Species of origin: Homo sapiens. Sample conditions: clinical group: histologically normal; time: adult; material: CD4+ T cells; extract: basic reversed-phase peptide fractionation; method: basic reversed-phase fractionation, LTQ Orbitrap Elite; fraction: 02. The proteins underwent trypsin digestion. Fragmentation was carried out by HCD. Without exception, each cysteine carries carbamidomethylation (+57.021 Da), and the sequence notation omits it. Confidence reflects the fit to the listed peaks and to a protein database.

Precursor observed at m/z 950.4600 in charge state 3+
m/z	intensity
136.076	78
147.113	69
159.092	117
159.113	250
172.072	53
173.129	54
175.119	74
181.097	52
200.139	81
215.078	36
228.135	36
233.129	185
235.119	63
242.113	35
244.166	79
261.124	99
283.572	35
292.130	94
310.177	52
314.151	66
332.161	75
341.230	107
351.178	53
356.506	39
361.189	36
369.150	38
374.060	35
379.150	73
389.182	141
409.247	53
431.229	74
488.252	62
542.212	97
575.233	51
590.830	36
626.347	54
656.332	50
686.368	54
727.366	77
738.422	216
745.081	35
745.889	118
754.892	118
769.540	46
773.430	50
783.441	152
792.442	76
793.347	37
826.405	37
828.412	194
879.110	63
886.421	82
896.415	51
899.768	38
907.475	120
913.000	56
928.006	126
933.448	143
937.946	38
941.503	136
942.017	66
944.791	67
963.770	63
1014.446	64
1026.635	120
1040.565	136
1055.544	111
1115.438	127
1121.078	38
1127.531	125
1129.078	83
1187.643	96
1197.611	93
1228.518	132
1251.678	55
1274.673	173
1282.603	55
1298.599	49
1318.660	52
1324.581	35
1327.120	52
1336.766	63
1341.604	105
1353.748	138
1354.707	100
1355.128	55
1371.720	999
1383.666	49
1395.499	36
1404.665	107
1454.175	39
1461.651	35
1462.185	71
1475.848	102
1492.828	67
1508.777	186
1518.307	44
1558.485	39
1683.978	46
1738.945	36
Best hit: [Carbamyl]-GNPGSHFCGGTLIHPSFVLTAAHCLR [0.99]
Calculated monoisotopic mass: 2848.3650 Da | Mass error: -2.4 ppm | Bonds covered: 17 of 25 | Species: Homo sapiens | Residues the ladder does not order: G1-N2, P3-G4, C8-T11, A22-L25
Annotation:
y(1) +R	175.119
y(5)	656.332
y(6) +A	727.366
y(7) +T	828.412
y(8) +L	941.503
y(9) +V	1040.565
y(10) +F	1187.643
y(11) +S	1274.673
y(12) +P	1371.720
y(12) 2+	686.368
y(13) +H	1508.777
y(13) 2+	754.892
y(19) 2+	1055.544
y(20) 2+ +F	1129.078
y(21) 2+ +H	1197.611
y(24) 3+ +PGS	879.110
b(2) +[Carbamyl]-GN	215.078
b(4) +PG	369.150
b(11)	1115.438
b(12) +L	1228.518
b(13) +I	1341.604
y(12)-NH3	1354.707
y(13)-H2O 2+	745.889
b(6)-H2O	575.233
b(13)-NH3	1324.581
b(14)-NH3	1461.651
b(17)-H2O 2+	896.415
prec-NH3 3+	944.791
int(PGS)	242.113
int(PSF-H2O)	314.151
int(PSF)	332.161
int(PSFV)	431.229